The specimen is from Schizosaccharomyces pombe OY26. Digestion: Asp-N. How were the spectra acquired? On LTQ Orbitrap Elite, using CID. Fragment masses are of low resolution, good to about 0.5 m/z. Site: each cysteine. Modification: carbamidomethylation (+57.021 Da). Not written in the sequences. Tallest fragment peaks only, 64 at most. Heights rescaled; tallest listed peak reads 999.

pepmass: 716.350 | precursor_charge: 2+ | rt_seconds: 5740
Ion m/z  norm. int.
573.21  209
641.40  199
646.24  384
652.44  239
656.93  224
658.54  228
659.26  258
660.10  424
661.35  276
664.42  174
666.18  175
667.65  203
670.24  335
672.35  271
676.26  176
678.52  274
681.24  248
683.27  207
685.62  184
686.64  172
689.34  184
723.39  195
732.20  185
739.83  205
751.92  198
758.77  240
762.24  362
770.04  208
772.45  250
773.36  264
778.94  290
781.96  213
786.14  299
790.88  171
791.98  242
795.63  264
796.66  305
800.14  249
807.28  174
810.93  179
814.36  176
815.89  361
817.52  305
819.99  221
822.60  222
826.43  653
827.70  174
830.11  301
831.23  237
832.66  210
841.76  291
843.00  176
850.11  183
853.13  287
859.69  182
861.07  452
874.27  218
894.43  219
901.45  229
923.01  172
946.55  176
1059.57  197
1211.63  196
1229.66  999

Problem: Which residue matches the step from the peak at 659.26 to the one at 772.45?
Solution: Gap: 113.19 | Match: leucine or isoleucine (L/I) | Residue mass: 113.08

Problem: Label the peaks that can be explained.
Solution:
659.26  y7+
772.45  y8+ +L
946.55  y10+ +SS
573.21  b5+
660.10  b6+ +S
773.36  b7+ +L
901.45  b8+ +Q
1059.57  b10+ +SA
1229.66  b12+ +GL
1211.63  b12-H2O+

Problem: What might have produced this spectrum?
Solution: DELQSSLQSAGLPS (very high, 99%)

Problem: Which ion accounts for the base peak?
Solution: The ion b12+ accounts for m/z 1229.66: the first 12 residues (DELQSSLQSAGL), charge 1+.

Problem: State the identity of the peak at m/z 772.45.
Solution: m/z 772.45 = y8+; the last 8 residues (LQSAGLPS), charge 1+.